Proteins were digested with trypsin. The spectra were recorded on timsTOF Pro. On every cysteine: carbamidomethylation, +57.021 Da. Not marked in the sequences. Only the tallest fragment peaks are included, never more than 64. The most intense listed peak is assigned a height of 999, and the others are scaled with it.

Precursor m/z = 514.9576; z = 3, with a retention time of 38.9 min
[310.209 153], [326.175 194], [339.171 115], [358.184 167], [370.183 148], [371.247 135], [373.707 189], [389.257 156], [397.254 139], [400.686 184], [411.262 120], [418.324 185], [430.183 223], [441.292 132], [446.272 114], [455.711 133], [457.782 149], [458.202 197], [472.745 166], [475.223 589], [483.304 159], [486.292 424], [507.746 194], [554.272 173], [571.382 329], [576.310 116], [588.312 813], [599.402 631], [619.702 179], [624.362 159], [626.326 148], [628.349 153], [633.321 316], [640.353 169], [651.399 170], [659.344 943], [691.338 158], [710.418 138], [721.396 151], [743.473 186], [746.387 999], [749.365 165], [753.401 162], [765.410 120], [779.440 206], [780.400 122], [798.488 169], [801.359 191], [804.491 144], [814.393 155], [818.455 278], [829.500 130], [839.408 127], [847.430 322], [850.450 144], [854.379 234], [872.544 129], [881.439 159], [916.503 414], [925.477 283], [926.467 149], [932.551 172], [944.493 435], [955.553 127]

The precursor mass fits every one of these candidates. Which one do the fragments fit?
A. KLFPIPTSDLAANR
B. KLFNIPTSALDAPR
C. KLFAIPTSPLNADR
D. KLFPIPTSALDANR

Selected: D, KLFPIPTSALDANR. Count the b and y ions that match: 7 for A, 1 for B, 4 for C and 10 for D.

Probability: 99%
Identified fragments: 475.223: y_4, 588.312: y_5, 659.344: y_6, 746.387: y_7, 847.430: y_8, 944.493: y_9, 472.745: y_9++, 389.257: b_3, 599.402: b_5, 955.553: b_9, 458.202: y_4-NH3, 926.467: y_9-H2O, 371.247: b_3-H2O